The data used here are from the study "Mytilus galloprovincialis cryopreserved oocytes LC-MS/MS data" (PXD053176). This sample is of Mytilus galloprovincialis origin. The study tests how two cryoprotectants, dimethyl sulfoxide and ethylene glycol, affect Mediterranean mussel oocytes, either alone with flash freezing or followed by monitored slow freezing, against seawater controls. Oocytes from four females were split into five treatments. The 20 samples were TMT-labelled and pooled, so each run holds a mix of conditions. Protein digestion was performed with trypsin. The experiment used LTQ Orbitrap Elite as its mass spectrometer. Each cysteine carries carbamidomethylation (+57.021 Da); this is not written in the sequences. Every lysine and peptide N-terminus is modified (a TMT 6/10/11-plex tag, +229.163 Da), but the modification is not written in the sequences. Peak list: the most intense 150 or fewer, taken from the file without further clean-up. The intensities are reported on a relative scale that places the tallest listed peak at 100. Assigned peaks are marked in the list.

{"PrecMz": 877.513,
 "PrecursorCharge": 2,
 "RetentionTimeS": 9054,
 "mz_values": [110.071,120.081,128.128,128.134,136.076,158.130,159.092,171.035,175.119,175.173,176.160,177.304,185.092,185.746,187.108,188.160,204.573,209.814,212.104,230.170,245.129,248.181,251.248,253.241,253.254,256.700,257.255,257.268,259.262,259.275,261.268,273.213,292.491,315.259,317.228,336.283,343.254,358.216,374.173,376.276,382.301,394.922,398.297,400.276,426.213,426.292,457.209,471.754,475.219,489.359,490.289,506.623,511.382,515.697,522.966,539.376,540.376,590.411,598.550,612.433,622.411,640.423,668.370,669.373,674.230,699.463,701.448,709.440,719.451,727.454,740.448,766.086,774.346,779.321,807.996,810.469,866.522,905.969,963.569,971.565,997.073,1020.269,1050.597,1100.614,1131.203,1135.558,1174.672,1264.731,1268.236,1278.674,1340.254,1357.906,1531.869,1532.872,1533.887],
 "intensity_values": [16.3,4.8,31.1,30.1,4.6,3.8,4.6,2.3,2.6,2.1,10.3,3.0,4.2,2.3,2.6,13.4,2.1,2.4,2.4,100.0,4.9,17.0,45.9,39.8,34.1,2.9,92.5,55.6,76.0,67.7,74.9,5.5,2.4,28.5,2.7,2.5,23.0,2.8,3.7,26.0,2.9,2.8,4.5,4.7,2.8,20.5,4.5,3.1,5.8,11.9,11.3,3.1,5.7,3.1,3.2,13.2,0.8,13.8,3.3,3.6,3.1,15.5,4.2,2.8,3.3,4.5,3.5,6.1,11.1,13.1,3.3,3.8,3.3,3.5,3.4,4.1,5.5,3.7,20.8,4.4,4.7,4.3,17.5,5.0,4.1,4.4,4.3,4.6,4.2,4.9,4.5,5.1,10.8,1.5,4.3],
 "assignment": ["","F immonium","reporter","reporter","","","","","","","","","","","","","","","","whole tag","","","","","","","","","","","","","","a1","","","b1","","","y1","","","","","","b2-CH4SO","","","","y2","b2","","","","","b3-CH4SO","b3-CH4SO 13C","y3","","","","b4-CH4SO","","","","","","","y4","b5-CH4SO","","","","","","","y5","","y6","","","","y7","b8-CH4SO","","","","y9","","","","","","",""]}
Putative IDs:
  LM[Oxidation]LTSPFETIK	99%
Monoisotopic mass: 1753.0101 Da
Share of listed intensity explained: 34%
Bonds covered: 9 of 10
Source protein: Uncharacterized protein (MGAL_10B007857, A0A8B6DKJ4)
Position in protein: 52-62
Organism: Mytilus galloprovincialis
Order not fixed by the main ion series: L3-T4